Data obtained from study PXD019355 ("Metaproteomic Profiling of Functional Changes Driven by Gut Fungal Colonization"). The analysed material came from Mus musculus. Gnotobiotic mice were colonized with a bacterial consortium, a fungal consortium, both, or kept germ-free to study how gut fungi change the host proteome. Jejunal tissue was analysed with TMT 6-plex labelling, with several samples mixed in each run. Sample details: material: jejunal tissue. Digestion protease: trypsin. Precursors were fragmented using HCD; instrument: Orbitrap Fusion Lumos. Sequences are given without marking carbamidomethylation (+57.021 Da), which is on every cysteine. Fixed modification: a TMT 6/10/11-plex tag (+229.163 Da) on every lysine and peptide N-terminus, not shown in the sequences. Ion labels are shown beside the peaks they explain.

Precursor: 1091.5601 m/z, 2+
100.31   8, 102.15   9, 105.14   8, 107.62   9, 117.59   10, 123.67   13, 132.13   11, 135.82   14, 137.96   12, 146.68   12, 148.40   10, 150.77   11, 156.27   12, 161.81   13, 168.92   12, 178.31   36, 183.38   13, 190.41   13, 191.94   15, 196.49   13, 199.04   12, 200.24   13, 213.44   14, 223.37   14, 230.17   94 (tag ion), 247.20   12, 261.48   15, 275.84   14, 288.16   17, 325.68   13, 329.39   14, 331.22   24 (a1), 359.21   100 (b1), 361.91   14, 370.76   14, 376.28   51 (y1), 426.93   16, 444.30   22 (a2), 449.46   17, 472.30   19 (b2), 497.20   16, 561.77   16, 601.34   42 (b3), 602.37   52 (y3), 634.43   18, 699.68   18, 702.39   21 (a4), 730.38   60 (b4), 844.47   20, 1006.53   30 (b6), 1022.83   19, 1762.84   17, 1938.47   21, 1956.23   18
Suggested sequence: EIEELYTNTEEPEK
ID confidence: 0.99
Formula: C90[13C]8H154N18[15N]2O35 | Calculated mass: 2181.1095 Da | Precursor mass error: -1.7 ppm | Matched intensity: 46% | Bonds covered: 7 of 13 | Protein match: Sucrase-isomaltase, intestinal (Mgam, A0A571BF69) | Organism: Mus musculus | Measured neutral mass: 2181.106 Da